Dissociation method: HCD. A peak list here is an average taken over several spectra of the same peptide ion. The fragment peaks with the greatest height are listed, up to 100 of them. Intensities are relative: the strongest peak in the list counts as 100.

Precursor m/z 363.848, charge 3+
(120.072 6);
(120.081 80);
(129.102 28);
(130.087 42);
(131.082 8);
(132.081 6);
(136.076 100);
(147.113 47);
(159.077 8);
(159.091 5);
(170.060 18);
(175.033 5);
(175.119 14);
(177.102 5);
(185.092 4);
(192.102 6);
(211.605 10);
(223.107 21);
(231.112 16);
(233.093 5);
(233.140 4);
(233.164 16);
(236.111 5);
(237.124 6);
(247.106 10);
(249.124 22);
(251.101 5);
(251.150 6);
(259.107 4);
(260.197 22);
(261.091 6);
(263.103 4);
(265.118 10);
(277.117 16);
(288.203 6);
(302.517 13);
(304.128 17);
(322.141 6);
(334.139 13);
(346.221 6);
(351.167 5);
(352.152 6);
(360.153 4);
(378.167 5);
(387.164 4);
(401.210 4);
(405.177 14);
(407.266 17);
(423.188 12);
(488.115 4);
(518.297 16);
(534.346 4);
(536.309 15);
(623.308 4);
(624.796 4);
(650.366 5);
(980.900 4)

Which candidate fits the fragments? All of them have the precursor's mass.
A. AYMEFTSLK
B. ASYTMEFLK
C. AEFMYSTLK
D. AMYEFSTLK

B fits best.

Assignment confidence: secure, 99%
Fragment matches:
- 147.113: y1+
- 260.197: y2+
- 407.266: y3+
- 536.309: y4+
- 159.077: b2+
- 322.141: b3+
- 423.188: b4+
- 129.102: y1-H2O+
- 130.087: y1-NH3+
- 518.297: y4-H2O+
- 304.128: b3-H2O+
- 405.177: b4-H2O+
- 131.082: a2+
- 223.107: internal-SY-CO
- 233.093: internal-TM
- 237.124: internal-YT-CO
- 247.106: internal-YT-H2O
- 249.124: internal-EF-CO
- 251.101: internal-SY
- 259.107: internal-EF-H2O
- 261.091: internal-ME
- 265.118: internal-YT
- 277.117: internal-EF
- 334.139: internal-SYT-H2O
- 352.152: internal-SYT
- 120.081: F immonium
- 136.076: Y immonium